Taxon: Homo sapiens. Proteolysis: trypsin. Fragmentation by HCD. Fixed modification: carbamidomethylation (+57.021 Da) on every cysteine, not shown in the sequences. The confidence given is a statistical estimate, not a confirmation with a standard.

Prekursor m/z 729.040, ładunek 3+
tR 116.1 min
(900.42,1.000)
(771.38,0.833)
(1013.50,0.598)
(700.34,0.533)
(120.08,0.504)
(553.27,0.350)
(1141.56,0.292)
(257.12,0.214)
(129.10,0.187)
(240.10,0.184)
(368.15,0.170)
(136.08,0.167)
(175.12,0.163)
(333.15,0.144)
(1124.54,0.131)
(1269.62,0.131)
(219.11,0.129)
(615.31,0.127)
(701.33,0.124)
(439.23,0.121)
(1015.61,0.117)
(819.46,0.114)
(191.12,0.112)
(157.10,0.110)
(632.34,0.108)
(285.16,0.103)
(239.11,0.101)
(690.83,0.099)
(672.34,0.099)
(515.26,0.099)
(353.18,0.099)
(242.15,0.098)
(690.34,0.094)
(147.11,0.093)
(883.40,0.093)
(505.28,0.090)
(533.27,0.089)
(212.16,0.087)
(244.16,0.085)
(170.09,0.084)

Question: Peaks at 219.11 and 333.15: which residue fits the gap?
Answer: The gap comes to 114.04. The residue that fits is asparagine (N), residue mass 114.04.

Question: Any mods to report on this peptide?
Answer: Yes, report deamidation on Q13.

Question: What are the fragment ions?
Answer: 175.12 (y1); 439.23 (y3); 553.27 (y4); 700.34 (y5); 771.38 (y6); 900.42 (y7); 1013.50 (y8); 1141.56 (y9); 1269.62 (y10); 219.11 (b2); 333.15 (b3); 533.27 (b5); 632.34 (b6); 883.40 (y7-NH3); 1124.54 (y9-NH3); 690.34 (y11-H2O^2); 690.83 (y11-NH3^2); 515.26 (b5-H2O); 615.31 (b6-NH3); 672.34 (b7-NH3); 191.12 (a2); 505.28 (a5); 129.10 (int VG-CO); 157.10 (int VG); 242.15 (int QL); 257.12 (int QQ); 285.16 (int GVQ); 120.08 (imm(F)); 136.08 (imm(Y))

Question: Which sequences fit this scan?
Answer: FANSLVGVQQQLQ[Deamidated]AFNTYR (very strong)

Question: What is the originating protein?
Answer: Spectrin beta chain, non-erythrocytic 1 (SPTBN1, Q01082), residues 330 to 348.